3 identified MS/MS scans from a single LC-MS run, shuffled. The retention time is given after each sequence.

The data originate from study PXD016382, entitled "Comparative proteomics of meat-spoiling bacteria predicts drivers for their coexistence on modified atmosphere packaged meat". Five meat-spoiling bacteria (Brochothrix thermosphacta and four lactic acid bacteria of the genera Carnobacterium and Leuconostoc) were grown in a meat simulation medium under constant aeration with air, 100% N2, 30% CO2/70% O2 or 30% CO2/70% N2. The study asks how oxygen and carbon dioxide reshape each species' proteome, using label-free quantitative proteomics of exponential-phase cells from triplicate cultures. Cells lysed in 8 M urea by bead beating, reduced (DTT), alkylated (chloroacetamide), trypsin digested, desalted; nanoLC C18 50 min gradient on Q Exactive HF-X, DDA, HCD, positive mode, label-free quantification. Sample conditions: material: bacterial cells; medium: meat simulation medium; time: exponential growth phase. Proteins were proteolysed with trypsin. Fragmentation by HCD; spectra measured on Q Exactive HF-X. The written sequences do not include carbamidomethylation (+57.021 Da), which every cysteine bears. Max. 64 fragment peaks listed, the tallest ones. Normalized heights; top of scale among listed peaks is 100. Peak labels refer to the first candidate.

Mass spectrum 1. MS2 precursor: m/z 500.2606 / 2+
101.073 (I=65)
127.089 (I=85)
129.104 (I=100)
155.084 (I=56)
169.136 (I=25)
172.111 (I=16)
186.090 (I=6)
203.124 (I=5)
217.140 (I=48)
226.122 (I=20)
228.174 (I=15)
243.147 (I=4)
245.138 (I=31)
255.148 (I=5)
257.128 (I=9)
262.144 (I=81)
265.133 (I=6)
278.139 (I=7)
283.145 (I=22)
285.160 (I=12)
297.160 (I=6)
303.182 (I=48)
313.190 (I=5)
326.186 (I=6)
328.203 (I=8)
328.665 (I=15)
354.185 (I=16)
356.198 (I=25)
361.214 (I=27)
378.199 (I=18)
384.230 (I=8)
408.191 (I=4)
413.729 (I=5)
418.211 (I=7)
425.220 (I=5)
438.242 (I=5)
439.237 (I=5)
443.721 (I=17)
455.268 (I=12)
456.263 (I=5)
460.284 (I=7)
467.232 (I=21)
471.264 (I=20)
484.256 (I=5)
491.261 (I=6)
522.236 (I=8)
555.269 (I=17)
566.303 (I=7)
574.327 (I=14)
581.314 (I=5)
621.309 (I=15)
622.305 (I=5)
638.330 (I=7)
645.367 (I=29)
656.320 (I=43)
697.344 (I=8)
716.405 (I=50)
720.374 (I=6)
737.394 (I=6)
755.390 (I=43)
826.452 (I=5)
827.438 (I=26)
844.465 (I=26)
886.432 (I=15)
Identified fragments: imm Q 101.07, a2 217.14, b2 245.14, y4(2+) 278.14, y2 303.18, y5(2+) 328.67, y6(2+) 378.20, y3 418.21, y7(2+) 443.72, p-H2O(2+) 491.26, y4 555.27, y5 656.32, b6 697.34, y6 755.39, y7 886.43
Sequence: IMVTHDQR
Match confidence: very high
Retention time: 28.1 min

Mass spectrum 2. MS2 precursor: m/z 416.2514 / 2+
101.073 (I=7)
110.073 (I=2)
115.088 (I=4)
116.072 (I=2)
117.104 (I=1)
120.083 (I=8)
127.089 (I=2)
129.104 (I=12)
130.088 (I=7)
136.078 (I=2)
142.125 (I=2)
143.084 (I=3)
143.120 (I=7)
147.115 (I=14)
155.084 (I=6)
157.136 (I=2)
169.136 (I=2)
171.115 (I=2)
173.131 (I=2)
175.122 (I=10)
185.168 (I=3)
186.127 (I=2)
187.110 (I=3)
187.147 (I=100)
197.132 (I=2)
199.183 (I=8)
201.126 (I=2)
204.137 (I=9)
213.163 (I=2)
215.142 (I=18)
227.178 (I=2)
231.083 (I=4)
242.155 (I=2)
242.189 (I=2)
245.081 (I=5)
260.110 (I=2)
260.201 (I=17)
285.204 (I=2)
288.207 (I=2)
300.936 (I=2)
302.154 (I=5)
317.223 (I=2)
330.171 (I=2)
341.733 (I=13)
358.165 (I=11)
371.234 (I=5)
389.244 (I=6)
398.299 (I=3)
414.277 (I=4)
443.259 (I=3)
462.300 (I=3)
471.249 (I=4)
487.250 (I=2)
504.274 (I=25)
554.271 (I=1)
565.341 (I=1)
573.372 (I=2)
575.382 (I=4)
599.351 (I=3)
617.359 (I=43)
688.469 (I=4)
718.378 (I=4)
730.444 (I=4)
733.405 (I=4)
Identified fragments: y1-H2O 129.10, y1-NH3 130.09, y1 147.12, a2 187.15, b2-H2O 197.13, internal LI-CO 199.18, b2 215.14, internal LI 227.18, y2-H2O 242.19, internal N(+0.98)E 245.08, y2 260.20, internal IN(+0.98)E 358.17, y3-H2O 371.23, y3 389.24, b4 443.26, internal LIN(+0.98)E 471.25, y4-NH3 487.25, y4 504.27, y5-H2O 599.35, y5 617.36, y6 730.44
Sequence: TLIN(+0.98)ELK
Match confidence: very high
Retention time: 42.1 min

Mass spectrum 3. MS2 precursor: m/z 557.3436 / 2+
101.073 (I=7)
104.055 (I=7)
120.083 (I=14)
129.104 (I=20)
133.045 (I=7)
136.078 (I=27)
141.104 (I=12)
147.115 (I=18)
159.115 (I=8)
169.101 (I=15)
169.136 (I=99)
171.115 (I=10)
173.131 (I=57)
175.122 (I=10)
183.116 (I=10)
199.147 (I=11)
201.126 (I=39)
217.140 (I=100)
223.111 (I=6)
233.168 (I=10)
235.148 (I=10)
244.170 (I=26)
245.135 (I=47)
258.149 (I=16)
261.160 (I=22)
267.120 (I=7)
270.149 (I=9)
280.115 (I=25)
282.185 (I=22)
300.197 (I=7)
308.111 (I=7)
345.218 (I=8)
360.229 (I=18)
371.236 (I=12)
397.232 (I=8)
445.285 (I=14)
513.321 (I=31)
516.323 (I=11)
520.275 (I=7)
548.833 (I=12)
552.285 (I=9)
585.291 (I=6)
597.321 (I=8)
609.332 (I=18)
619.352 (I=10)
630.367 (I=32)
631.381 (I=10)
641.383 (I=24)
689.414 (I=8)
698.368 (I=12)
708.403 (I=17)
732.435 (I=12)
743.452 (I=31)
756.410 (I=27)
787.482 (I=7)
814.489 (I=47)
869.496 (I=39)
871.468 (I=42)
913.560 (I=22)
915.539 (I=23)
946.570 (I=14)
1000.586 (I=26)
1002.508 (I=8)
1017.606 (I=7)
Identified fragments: imm Q 101.07, y1-H2O 129.10, y1 147.12, a2 173.13, b2-H2O 183.12, b2 201.13, internal SVA 258.15, b3-H2O 282.19, b3 300.20, b4 371.24, y4 445.29, y5 516.32, p-NH3(2+) 548.83, y6 630.37, y7 743.45, y8 814.49, y9 913.56, y10 1000.59
Sequence: ISVALNAGQIK
Match confidence: very high
Retention time: 43.9 min